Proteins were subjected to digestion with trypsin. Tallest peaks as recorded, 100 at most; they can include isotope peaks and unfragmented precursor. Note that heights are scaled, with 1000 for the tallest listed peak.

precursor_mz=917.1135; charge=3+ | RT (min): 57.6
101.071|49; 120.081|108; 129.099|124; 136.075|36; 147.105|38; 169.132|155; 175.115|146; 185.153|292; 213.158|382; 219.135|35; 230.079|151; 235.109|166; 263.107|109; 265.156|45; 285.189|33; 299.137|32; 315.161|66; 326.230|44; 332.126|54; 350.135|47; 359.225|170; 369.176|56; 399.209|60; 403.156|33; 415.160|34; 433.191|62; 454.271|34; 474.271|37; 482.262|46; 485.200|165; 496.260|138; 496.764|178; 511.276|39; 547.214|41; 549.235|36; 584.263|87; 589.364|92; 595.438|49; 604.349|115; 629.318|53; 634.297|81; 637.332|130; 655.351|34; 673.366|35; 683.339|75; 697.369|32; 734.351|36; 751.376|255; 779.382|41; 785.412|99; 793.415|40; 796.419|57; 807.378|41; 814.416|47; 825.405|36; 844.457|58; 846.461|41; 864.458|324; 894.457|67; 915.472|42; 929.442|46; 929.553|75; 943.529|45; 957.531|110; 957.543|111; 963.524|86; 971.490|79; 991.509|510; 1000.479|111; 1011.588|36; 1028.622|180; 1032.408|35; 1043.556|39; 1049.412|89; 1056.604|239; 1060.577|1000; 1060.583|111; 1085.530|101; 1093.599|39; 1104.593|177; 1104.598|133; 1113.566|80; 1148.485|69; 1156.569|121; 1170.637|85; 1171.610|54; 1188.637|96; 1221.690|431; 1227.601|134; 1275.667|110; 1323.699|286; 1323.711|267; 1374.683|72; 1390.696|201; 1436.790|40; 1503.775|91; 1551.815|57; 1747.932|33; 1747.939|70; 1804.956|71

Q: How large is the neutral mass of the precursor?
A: Evaluating 3 × (m/z − 1.00728) gives 2748.319 Da.

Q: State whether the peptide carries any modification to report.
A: No modification to report.

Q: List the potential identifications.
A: DFSTNPNSADVVLNSQPVLNYDALR [very likely, 90%]

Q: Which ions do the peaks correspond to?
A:
- y9, 1060.577
- y7, 864.458
- y6, 751.376
- a2, 235.109
- int PNSAD, 485.200
- y5, 637.332
- y11, 1275.667
- b2, 263.107
- imm(F), 120.081
- y10, 1188.637
- b10, 1049.412
- int PNSADV, 584.263
- y8, 963.524
- y10-H2O, 1170.637
- b11, 1148.485
- b3-H2O, 332.126
- y10-NH3, 1171.610
- imm(Q), 101.071
- b3, 350.135
- y8++, 482.262
- b5-H2O, 547.214
- y9-NH3, 1043.556
- y4, 474.271
- y6-NH3, 734.351
- imm(Y), 136.075
- int PNS, 299.137
Apparently also in the isolation window: AANDSFAANWGVMVSHR [z=2] - y3 399.209, y5 629.318, y7 785.412, y8 971.490, y9 1085.530, y10 1156.569, y11 1227.601